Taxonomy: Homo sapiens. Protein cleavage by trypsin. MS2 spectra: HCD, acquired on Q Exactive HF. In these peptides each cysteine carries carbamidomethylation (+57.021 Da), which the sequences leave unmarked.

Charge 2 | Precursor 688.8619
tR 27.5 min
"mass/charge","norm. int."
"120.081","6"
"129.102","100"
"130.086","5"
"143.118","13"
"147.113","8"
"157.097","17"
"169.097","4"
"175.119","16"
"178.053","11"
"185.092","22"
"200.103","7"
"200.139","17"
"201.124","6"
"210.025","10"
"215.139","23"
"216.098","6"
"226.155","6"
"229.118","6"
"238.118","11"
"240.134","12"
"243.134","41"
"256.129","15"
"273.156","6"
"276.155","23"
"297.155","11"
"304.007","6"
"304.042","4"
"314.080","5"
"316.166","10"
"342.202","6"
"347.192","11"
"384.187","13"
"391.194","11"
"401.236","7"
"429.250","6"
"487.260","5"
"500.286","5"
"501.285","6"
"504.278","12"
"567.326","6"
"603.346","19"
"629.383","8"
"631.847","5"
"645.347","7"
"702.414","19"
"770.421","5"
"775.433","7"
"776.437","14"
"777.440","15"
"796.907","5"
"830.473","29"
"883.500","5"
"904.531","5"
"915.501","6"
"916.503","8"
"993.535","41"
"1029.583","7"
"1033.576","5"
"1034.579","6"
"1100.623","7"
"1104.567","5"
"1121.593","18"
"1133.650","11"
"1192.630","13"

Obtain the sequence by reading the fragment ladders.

Precursor neutral mass is 1375.709 Da (m/z 688.8619, charge state 2+).

The y ladder begins at 19.018 (water plus a proton) and is read from the C-terminus:
y1 175.119: +156.101 = R
y3 391.194: +216.075 = a mass that would fit D + T, or E + S
y4 504.278: +113.084 = L/I
y5 603.346: +99.068 = V
y6 702.414: +99.068 = V
y7 830.473: +128.059 = Q
y8 993.535: +163.062 = Y
y9 1121.593: +128.058 = Q
y10 1192.630: +71.037 = A
Delta mass, final y ion to intact peptide (MH+): 184.09 = a mass that would fit P + S

b ladder, starting at 1.007 for a proton, read from the N-terminus:
b2 185.092: +184.085 = a mass that would fit P + S
b3 256.129: +71.037 = A
b4 384.187: +128.058 = Q

These steps get as far as [184.085 Da]AQYQVVL[216.075 Da]R, leaving the gaps open. Read L as L or I.

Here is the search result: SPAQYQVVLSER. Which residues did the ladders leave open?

- SP: calculated 184.085, observed 184.085
- SE: calculated 216.075, observed 216.075
The whole peptide comes to 1375.710 Da, against 1375.709 measured.

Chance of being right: 99%
Explained peaks: {"y8": 993.535, "y7": 830.473, "b2": 185.092, "y5": 603.346, "y6": 702.414, "y9": 1121.593, "a2": 157.097, "y1": 175.119, "b3": 256.129, "y10": 1192.630, "b4": 384.187, "y4": 504.278, "y3": 391.194, "b3-H2O": 238.118, "PAQ internal": 297.155, "y11^2": 645.347, "y9-NH3": 1104.567}